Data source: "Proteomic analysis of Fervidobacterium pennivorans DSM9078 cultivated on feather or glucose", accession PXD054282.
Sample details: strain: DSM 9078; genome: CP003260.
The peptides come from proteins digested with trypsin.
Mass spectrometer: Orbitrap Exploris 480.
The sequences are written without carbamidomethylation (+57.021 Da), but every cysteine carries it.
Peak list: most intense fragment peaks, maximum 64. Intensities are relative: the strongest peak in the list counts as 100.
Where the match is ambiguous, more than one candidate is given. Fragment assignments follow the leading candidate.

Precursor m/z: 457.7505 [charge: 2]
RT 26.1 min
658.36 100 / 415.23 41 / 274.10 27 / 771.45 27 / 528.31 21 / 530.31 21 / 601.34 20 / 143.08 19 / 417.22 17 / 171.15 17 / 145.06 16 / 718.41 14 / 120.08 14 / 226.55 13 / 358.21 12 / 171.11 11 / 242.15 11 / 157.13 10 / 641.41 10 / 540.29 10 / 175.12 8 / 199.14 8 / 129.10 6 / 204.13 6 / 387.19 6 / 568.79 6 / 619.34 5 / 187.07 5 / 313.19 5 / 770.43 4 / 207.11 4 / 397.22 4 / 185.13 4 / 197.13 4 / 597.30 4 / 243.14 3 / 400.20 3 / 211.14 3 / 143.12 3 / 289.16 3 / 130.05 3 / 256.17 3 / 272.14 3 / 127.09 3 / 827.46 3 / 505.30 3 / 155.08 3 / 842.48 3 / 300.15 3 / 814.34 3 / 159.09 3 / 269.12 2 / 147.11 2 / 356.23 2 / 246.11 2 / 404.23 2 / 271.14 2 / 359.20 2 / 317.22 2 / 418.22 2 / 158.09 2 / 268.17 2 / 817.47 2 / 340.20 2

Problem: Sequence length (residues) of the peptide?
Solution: A total of 10 residues.

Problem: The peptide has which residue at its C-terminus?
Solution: K, that is, lysine.

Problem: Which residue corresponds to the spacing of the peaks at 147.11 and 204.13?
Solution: Peak-to-peak difference 57.02; matches glycine (G), residue mass 57.02.

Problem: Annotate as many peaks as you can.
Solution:
y1 +K 147.11
y2 +G 204.13
y4 +PG 358.21
y5 +G 415.23
y6 +I 528.31
y9 +GEL 827.46
b2 +SG 145.06
b3 +E 274.10
b4 +L 387.19
y1-H2O 129.10
a3 246.11
internal IGP 268.17
internal GPGG 269.12
internal GEL 300.15

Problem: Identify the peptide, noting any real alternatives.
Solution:
  SGELIGPGGK, probability 99%
Probably mixed in: AALGAIQNR, charge 2, m/z 457.26; its peaks: b2 143.08, y1 175.12, b3 256.17, y2 289.16, b4 313.19, y3 417.22, y4 530.31, y5 601.34, y6 658.36, y7 771.45, y8 842.48